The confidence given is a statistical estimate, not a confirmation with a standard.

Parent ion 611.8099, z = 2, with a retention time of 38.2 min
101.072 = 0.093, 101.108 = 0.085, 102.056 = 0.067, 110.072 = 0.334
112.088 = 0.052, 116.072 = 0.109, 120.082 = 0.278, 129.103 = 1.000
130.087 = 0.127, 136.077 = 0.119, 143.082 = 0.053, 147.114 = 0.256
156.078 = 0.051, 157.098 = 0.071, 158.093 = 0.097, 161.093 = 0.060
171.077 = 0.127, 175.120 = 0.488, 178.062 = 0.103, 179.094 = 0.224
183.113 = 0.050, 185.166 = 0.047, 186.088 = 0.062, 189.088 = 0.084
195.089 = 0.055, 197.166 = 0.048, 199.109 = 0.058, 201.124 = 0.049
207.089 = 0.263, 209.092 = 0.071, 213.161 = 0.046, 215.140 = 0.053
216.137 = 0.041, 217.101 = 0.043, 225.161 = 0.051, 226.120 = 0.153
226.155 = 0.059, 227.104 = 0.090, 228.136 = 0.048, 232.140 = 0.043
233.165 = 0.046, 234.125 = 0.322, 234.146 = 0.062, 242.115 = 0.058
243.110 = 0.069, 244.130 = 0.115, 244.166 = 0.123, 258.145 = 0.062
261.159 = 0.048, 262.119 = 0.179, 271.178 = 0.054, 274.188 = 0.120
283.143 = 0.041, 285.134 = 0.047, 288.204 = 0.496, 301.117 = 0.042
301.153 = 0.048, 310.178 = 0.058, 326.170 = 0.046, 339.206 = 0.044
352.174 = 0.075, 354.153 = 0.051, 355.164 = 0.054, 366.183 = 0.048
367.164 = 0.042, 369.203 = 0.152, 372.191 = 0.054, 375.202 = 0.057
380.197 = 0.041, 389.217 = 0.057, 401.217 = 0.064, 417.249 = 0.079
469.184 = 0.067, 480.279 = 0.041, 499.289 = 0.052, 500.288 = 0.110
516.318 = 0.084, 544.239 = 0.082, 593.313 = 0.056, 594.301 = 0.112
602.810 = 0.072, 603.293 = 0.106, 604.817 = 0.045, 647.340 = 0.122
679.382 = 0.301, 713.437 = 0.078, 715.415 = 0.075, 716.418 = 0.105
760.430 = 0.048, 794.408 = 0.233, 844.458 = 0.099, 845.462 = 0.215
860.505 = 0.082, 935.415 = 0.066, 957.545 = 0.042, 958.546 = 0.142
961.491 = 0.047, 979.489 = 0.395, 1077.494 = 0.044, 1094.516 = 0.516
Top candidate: KDGQDYVEIR
Match confidence: near certain, 99%
Molecular formula: C52H83N15O19
Error: +5.1 ppm
Bond coverage: 9 of 9
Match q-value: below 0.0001
Observed mass: 1221.605 Da
Residues the ladder does not order: none
Labelled peaks: 175.120 is y1+; 288.204 is y2+; 417.249 is y3+; 516.318 is y4+; 679.382 is y5+; 794.408 is y6+; 979.489 is y8+; 1094.516 is y9+; 244.130 is b2+; 301.153 is b3+; 544.239 is b5+; 354.153 is b6++; 935.415 is b8+; 158.093 is y1-NH3+; 271.178 is y2-NH3+; 499.289 is y4-NH3+; 1077.494 is y9-NH3+; 226.120 is b2-H2O+; 227.104 is b2-NH3+; 283.143 is b3-H2O+; 101.108 is a1+; 216.137 is a2+; 602.810 is parent-H2O++; 603.293 is parent-NH3++; 301.117 is int(DGQ); 101.072 is immonium Q; 102.056 is immonium E; 112.088 is immonium R-NH3; 136.077 is immonium Y

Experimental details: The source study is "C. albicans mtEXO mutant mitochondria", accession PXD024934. The specimen is from Candida albicans. Recorded for this sample: material: isolated mitochondria; extract: FASP trypsin digest. Protease: trypsin. How were the spectra acquired? On LTQ Orbitrap Elite, using HCD.